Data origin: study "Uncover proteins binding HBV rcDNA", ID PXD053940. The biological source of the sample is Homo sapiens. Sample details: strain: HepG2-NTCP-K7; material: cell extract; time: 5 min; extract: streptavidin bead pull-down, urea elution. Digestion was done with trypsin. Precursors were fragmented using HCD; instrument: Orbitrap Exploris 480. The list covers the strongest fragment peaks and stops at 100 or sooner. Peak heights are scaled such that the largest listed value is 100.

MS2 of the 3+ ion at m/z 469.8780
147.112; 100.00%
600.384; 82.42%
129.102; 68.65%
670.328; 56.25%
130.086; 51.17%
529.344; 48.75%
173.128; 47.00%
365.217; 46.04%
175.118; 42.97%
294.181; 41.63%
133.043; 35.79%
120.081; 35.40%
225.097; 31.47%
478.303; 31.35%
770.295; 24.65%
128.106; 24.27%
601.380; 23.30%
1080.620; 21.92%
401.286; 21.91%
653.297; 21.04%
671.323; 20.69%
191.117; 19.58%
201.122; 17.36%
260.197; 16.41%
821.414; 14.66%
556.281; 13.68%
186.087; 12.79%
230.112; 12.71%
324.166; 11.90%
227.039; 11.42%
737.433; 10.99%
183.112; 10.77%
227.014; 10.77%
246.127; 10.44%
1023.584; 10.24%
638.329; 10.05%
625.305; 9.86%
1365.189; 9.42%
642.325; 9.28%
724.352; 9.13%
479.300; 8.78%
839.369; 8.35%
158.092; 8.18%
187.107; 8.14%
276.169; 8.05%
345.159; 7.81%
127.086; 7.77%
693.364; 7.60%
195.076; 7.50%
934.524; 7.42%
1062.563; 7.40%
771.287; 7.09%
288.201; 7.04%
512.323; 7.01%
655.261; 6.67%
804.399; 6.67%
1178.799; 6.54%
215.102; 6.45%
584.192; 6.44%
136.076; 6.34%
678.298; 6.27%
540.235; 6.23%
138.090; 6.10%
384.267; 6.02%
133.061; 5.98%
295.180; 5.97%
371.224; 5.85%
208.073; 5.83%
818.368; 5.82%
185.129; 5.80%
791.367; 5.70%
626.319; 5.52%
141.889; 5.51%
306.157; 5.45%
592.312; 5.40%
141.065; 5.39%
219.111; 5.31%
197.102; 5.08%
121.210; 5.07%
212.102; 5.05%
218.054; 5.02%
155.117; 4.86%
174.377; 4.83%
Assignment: VSHSEDDC(cam)LAFK (99%)
Mass error: -1.0 ppm
Backbone bonds with an ion: 9 of 11
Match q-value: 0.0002
Source protein: Complement C3 (C3, P01024)
Species: Homo sapiens
Precursor neutral mass: 1406.612 Da
Order taken from the database: V1-S2, S4-E5
Fragment ions: y1 = 147.112, y1-H2O = 129.102, y1-NH3 = 130.086, y3 = 365.217, y2 = 294.181, imm(C(cam)) = 133.043, imm(F) = 120.081, y4 = 478.303, b7 = 770.295, b3 = 324.166, y3(2+) = 183.112, y5 = 638.329, b2 = 187.107, y2-H2O = 276.169, internal C(cam)LA = 345.159, b6 = 655.261, b5 = 540.235, b3-H2O = 306.157